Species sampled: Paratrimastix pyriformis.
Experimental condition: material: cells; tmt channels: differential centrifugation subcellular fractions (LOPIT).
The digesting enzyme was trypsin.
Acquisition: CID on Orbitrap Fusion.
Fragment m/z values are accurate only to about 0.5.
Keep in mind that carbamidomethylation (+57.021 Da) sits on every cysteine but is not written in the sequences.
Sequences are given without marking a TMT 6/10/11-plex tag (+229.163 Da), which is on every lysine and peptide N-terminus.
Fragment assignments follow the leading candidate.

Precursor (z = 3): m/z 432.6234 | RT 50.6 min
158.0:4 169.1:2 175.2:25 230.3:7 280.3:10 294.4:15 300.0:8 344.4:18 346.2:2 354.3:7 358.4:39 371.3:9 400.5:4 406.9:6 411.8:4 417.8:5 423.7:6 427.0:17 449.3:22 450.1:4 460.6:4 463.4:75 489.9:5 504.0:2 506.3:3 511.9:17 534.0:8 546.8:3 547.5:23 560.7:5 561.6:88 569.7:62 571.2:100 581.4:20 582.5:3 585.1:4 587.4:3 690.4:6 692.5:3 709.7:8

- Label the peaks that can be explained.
  175.2 y1; 294.4 b1 2+; 354.3 y3-NH3; 358.4 b2 2+; 371.3 y3; 406.9 b3 2+; 427.0 precursor-H2O 3+; 463.4 b4 2+; 511.9 b5 2+; 561.6 b6 2+; 581.4 y5; 582.5 y5 13C; 587.4 b1; 709.7 y6

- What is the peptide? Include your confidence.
  KQPIPVR (confidence 99%)